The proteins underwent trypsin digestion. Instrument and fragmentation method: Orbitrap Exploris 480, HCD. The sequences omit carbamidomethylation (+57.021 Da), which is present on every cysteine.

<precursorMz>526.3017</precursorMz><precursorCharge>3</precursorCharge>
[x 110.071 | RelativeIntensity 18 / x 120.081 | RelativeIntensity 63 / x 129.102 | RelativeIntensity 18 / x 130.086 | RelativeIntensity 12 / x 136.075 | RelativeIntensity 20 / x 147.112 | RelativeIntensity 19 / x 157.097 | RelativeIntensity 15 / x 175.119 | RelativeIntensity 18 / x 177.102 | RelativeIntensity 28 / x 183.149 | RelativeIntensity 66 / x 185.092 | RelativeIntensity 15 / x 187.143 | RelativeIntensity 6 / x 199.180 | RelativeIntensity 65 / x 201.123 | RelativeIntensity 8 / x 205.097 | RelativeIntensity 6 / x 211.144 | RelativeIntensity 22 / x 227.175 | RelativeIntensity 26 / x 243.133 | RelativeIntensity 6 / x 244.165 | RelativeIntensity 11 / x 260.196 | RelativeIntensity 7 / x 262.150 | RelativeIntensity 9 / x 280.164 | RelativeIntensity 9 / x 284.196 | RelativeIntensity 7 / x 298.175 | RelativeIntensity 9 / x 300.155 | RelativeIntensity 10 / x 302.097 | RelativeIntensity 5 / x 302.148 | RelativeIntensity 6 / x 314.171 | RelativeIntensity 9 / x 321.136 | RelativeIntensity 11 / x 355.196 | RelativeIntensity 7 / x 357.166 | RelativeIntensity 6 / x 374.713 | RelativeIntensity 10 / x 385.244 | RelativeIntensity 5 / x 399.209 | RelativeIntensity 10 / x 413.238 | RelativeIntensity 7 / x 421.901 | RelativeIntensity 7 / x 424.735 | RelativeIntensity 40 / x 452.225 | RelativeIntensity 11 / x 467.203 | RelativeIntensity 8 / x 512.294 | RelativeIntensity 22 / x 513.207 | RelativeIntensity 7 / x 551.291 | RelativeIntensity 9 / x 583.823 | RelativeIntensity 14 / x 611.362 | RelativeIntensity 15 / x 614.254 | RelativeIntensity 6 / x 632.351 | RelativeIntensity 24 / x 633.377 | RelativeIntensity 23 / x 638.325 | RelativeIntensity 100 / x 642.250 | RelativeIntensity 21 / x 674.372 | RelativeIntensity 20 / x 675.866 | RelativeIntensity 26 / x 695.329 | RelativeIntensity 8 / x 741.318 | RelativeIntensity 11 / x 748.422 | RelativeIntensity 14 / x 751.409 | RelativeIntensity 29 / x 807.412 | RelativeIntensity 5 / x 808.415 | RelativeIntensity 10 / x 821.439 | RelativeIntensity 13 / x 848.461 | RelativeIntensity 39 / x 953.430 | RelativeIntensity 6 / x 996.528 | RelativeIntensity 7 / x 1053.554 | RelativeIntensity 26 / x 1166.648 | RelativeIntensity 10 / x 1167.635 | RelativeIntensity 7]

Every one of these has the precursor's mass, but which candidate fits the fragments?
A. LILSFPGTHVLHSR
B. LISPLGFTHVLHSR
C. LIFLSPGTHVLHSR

Select B (LISPLGFTHVLHSR).

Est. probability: 99%
Annotation: imm(H) at 110.071; imm(F) at 120.081; y1 at 175.119; a2 at 199.180; b2 at 227.175; y2 at 262.150; int ISP-H2O at 280.164; int ISP at 298.175; int SPLG at 355.196; y6 2+ at 374.713; y3 at 399.209; y11 3+ at 421.901; y4 at 512.294; y10 2+ at 583.823; y5 at 611.362; y11 2+ at 632.351; y12 2+ at 675.866; y6 at 748.422; y8 at 996.528; y9 at 1053.554; y10 at 1166.648